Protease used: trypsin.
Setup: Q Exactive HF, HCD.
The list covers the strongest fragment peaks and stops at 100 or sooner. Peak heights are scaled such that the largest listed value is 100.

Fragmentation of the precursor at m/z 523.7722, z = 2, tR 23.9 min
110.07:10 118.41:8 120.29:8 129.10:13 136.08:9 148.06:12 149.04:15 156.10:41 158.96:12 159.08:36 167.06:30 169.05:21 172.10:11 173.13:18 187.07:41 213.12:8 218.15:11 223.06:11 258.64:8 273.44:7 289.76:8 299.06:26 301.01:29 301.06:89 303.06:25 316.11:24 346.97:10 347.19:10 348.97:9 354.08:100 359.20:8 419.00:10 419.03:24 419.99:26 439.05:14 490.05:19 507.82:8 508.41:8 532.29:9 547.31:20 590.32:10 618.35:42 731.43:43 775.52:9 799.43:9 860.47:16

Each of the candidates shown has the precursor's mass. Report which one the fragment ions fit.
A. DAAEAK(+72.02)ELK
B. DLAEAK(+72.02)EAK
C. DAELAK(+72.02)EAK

The answer is C. Count the b and y ions that match: 2 for A, 4 for B and 8 for C.

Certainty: strong
Assigned peaks:
218.15  y2 +AK
347.19  y3 +E
547.31  y4 +K(+72.02)
618.35  y5 +A
731.43  y6 +L
860.47  y7 +E
187.07  b2 +DA
316.11  b3 +E
129.10  y1-H2O
159.08  a2